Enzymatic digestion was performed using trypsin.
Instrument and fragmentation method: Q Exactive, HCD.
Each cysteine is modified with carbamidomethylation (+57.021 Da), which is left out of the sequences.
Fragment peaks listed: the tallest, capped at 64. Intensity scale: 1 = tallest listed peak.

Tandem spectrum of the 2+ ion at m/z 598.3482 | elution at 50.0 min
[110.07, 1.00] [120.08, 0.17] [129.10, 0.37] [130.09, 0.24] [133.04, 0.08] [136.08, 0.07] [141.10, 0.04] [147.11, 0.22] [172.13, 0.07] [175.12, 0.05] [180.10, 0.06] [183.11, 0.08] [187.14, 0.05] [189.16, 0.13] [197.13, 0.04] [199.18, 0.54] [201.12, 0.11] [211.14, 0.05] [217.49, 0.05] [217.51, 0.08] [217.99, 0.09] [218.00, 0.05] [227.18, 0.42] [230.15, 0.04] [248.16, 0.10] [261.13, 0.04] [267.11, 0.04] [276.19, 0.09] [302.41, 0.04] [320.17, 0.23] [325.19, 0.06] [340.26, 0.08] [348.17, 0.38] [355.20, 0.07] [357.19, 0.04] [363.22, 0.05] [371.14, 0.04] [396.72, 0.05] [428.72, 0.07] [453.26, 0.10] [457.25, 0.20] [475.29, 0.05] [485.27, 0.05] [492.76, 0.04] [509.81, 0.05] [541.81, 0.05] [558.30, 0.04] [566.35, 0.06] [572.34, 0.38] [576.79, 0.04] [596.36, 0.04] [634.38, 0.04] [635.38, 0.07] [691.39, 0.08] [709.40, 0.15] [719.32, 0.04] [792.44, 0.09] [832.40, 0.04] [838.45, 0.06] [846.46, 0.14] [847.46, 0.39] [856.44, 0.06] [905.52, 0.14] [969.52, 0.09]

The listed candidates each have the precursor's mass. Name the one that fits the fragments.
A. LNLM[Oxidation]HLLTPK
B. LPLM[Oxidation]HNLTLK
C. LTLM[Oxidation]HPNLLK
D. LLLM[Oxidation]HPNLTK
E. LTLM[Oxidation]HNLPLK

Answer: D (LLLM[Oxidation]HPNLTK). Matches among the b and y ions: 2 for A, 4 for B, 2 for C, 13 for D and 2 for E.

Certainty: firm
Identified fragments:
110.07  imm(H)
129.10  y1-H2O
130.09  y1-NH3
147.11  y1
199.18  a2
227.18  b2
230.15  y2-H2O
248.16  y2
261.13  int. LM[Oxidation]
325.19  int. PNL
340.26  b3
355.20  y6++
396.72  y7-CH4SO++
428.72  y7++
453.26  y8-CH4SO++
475.29  y4
485.27  y8++
509.81  y9-CH4SO++
541.81  y9++
566.35  prec-CH4SO++
572.34  y5
691.39  y6-H2O
709.40  y6
792.44  y7-CH4SO
856.44  y7
905.52  y8-CH4SO
969.52  y8